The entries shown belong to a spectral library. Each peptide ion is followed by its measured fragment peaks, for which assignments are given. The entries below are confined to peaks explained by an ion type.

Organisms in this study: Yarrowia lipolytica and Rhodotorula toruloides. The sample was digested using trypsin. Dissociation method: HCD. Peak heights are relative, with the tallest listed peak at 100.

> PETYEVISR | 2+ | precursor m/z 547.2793
136.08 1 immonium Y
175.12 5 y1
199.11 34 a2
227.10 38 b2
237.12 2 int(TY-CO)
245.12 2 y2-NH3
262.15 5 y2
265.12 1 int(TY)
293.11 1 int(YE)
310.14 4 b3-H2O
328.15 13 b3
358.21 1 y3-NH3
375.24 7 y3
394.16 2 int(ETY)
463.22 2 a4
473.20 2 b4-H2O
474.30 14 y4
491.21 1 b4
493.23 2 int(TYEV)
538.28 33 p-H2O++
585.34 2 y5-H2O
602.25 1 b5-H2O
603.35 21 y5
620.26 3 b5
719.32 2 b6
766.41 28 y6
849.45 4 y7-H2O
867.46 100 y7
978.49 11 y8-H2O
996.50 46 y8
ID confidence: 99%

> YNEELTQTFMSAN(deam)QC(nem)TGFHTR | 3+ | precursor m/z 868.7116
120.08 30 immonium F
136.07 100 immonium Y
175.12 16 y1
244.09 22 int(NE)
261.08 28 b2-NH3
278.11 75 b2
373.14 18 int(NEE)
407.15 32 b3
413.22 17 y3
519.17 24 b4-NH3
536.20 23 b4
595.26 20 y9++
617.32 25 y5
674.30 24 y11++
718.37 22 y6
739.82 19 y12++
863.88 39 y14++
918.90 30 y15-H2O++
927.91 36 y15++
946.41 60 y7
978.43 100 y16++
1034.97 81 y17++
1074.48 39 y8
1099.50 86 y18++
1155.01 19 y19-H2O++
1164.01 83 y19++
1189.51 77 y9
1260.52 28 y10
1347.58 70 y11
1478.63 40 y12
1625.71 19 y13
ID confidence: 98%

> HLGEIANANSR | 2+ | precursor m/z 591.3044
110.07 25 immonium H
175.12 2 y1
223.16 34 a2
251.15 47 b2
290.16 4 b3-H2O
300.15 1 int(LGE)
308.17 2 b3
419.20 1 b4-H2O
437.21 7 b4
447.23 2 y4
550.30 3 b5
561.27 4 y5
582.30 12 p-H2O++
582.79 4 p-NH3++
615.29 1 y6-NH3
621.34 2 b6
632.31 13 y6
735.38 1 b7
745.40 12 y7
874.44 6 y8
913.45 1 y9-H2O
914.43 2 y9-NH3
931.46 100 y9
1044.54 34 y10
ID confidence: 99%

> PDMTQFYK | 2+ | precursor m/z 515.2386
120.08 3 immonium F
129.10 7 y1-H2O
130.09 6 y1-NH3
136.08 9 immonium Y
147.11 14 y1
185.09 19 a2
213.09 41 b2
230.11 3 int(TQ)
292.17 2 y2-H2O
310.18 13 y2
343.14 1 int(MTQ-H2O)
344.13 7 b3
361.15 3 int(MTQ)
377.18 3 int(TQF)
427.16 3 b4-H2O
445.17 3 b4
457.24 12 y3
476.18 2 int(DMTQ)
506.23 13 p-H2O++
506.73 3 p-NH3++
508.22 3 int(MTQF)
540.24 1 int(TQFY)
555.22 2 b5-H2O
567.29 2 y4-H2O
568.28 3 y4-NH3
573.23 7 b5
585.30 8 y4
686.35 26 y5
692.31 2 a6
702.29 2 b6-H2O
703.28 1 b6-NH3
720.30 9 b6
799.38 2 y6-H2O
817.39 59 y6
855.37 2 a7
865.35 1 b7-H2O
883.36 3 b7
914.41 4 y7-H2O
915.39 2 y7-NH3
932.42 100 y7
ID confidence: 99%